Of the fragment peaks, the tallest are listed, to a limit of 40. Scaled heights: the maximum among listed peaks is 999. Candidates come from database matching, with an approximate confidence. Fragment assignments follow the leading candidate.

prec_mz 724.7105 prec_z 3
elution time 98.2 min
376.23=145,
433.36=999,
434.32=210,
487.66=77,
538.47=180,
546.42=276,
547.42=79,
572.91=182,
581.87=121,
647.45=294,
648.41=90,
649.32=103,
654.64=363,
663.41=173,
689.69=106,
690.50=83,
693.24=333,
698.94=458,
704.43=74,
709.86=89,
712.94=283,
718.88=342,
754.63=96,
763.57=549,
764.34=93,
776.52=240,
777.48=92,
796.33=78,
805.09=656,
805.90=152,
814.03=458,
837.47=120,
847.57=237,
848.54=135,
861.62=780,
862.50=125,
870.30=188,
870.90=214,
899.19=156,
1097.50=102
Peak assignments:
y1: 376.23
y2: 433.36
y2 iso1: 434.32
b6^2: 487.66
b7^2: 538.47
y3: 546.42
y3 iso1: 547.42
b8-H2O^2: 572.91
b8^2: 581.87
y4: 647.45
y4 iso1: 648.41
b9^2: 663.41
b10^2: 698.94
precursor-H2O^3: 718.88
b11-H2O^2: 754.63
b11^2: 763.57
y5: 776.52
y5 iso1: 777.48
b12-H2O^2: 805.09
b12^2: 814.03
b5: 837.47
y6: 847.57
y6 iso1: 848.54
b13-H2O^2: 861.62
b13^2: 870.90
b14^2: 899.19
y8: 1097.50
Candidate sequences:
- [TMT6plex]-MSQNFHTSYAETLGK[TMT6plex] (0.99)
Elemental formula: C90[13C]8H152N22[15N]2O29S; Calculated mass: 2171.1087 Da; Mass error: +0.5 ppm; Organism: Homo sapiens; Measured neutral mass: 2171.110 Da; Order not fixed by the main ion series: M1-F5

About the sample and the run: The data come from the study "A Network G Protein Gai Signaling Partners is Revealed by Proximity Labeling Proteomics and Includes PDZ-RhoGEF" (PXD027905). The sample is from Homo sapiens. Proteolysis: trypsin. MS/MS on Orbitrap Fusion, fragmentation by CID. Fragment m/z values are accurate only to about 0.5.